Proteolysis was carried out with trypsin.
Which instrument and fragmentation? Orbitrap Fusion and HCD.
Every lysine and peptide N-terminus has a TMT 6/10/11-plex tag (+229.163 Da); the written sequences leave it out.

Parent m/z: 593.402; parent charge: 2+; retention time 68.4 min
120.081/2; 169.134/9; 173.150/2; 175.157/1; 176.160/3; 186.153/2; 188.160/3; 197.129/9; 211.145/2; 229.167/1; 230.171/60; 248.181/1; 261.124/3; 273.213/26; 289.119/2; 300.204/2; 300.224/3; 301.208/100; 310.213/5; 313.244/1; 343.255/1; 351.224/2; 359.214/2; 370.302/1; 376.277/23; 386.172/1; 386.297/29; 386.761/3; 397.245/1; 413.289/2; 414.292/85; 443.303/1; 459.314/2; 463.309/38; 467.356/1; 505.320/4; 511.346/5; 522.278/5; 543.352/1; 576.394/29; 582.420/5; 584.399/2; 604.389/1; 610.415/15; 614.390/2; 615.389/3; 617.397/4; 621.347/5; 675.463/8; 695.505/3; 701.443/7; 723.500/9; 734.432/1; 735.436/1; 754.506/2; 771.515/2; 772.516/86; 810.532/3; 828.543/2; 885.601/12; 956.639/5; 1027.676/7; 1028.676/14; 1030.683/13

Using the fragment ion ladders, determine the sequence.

The precursor appears at m/z 593.402 with charge 2+; its neutral mass is 1184.789 Da.

The y-ion series, read from the C-terminus, with a start of 19.018 (water plus a proton):
y1 376.277: +357.259 = K(+229.16)
y2 463.309: +87.032 = S
y3 576.394: +113.085 = L/I
y4 675.463: +99.069 = V
y5 772.516: +97.053 = P
y6 885.601: +113.085 = L/I
Step from the last y ion to MH+: 300.20 = A with the terminal +229.16

b ladder (N-terminus first), start = proton (1.007):
b1 301.208: +300.201 = A with the terminal +229.16
b2 414.292: +113.084 = L/I
b3 511.346: +97.054 = P
b4 610.415: +99.069 = V
b5 723.500: +113.085 = L/I
b6 810.532: +87.032 = S
Final b -> MH+ less water: 357.25 = K(+229.16)

Peptide match ALPVISK; calc. mass 1184.790 Da. The mass differences alone cannot distinguish L from I.

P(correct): 0.99
Fragment matches: 376.277 y1, 463.309 y2, 576.394 y3, 675.463 y4, 772.516 y5, 386.761 y5++, 885.601 y6, 443.303 y6++, 301.208 b1, 414.292 b2, 511.346 b3, 610.415 b4, 723.500 b5, 810.532 b6, 754.506 y5-H2O, 273.213 a1, 386.297 a2, 582.420 a4, 695.505 a5, 584.399 prec-H2O++, 169.134 int(PV-CO), 197.129 int(PV), 211.145 int(LP), 310.213 int(LPV), 397.245 int(PVIS), 230.171 tag ion